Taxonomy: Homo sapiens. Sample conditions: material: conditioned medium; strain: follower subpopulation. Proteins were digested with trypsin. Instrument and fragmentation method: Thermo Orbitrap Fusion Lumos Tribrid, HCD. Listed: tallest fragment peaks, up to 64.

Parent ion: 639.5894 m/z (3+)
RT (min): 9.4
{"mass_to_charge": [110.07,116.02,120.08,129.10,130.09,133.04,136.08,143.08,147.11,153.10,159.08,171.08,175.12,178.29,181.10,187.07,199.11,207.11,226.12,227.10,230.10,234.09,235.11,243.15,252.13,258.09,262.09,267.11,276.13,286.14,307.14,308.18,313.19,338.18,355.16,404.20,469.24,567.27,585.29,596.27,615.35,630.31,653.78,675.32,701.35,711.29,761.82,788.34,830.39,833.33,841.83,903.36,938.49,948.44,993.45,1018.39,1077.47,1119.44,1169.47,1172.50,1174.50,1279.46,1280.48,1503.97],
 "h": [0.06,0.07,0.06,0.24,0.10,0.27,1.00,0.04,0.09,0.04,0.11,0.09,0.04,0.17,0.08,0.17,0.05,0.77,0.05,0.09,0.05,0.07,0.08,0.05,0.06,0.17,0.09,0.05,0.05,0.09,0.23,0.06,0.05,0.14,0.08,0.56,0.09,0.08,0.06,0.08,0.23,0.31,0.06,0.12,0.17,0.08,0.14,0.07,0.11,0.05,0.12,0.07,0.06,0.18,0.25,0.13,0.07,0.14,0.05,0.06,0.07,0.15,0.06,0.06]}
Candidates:
- AYC(cam)TDDNEC(cam)LRDPC(cam)K (almost certain, 99%)
Modified residues: carbamidomethylation on C3, carbamidomethylation on C9 and carbamidomethylation on C14 | Monoisotopic mass: 1915.7499 Da | Precursor mass error: -1.8 ppm | Bonds covered: 10 of 14 | Peptide ends: one end was not made by the enzyme
Explained peaks:
* 129.10 = y1-H2O
* 130.09 = y1-NH3
* 133.04 = immonium C(cam)
* 136.08 = immonium Y
* 147.11 = y1
* 207.11 = a2
* 230.10 = internal-PC(cam)-CO
* 234.09 = internal-C(cam)T-CO
* 235.11 = b2
* 258.09 = internal-PC(cam)
* 262.09 = internal-C(cam)T
* 307.14 = y2
* 404.20 = y3
* 596.27 = y9²⁺
* 653.78 = y10²⁺
* 675.32 = y5
* 711.29 = y11²⁺
* 761.82 = y12²⁺
* 841.83 = y13²⁺
* 948.44 = y7
* 1174.50 = y9-NH3